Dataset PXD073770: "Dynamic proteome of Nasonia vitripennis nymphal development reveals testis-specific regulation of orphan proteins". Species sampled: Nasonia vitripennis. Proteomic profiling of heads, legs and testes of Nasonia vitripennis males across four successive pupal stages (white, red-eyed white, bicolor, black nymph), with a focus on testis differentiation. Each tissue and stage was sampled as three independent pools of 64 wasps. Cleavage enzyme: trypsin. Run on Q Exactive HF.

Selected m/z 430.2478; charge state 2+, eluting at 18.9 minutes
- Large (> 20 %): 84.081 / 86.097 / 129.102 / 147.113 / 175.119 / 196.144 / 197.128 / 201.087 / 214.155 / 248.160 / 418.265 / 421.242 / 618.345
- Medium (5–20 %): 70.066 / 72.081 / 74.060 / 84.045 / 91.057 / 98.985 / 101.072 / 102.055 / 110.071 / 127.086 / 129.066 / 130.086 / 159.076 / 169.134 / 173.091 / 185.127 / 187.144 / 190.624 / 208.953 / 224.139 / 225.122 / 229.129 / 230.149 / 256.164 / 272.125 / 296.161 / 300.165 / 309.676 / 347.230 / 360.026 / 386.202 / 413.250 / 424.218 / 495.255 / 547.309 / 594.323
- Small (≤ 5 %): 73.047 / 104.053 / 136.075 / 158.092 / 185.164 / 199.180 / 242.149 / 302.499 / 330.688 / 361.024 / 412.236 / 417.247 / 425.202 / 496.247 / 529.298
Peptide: QIAEAVTK
Estimated probability: 99%
Modified residues: none | Elemental formula: C37H66N10O13 | Calculated mass: 858.4811 Da | Share of listed intensity explained: 65% | Bond coverage: 6 of 7 | From protein: GTP cyclohydrolase 1 (100121765, A0A7M7TD10) | Location: 197-204 | Organism: Nasonia vitripennis | Precursor neutral mass: 858.481 Da
Interpreted peaks:
72.081: immonium V
74.060: immonium T
84.045: immonium E-H2O
84.081: immonium K-NH3
86.097: immonium L/I
101.072: a1
102.055: immonium E
129.102: y1-H2O
130.086: y1-NH3
147.113: y1
173.091: internal AE-CO
185.127: internal IA
201.087: internal AE
214.155: a2
224.139: b2-H2O
225.122: b2-NH3
230.149: y2-H2O
242.149: b2
248.160: y2
272.125: internal AEA
296.161: b3-NH3
309.676: y6(2+)
347.230: y3
418.265: y4
421.242: precursor-H2O(2+)
424.218: b4-H2O
425.202: b4-NH3
495.255: b5-H2O
529.298: y5-H2O
547.309: y5
594.323: b6-H2O
618.345: y6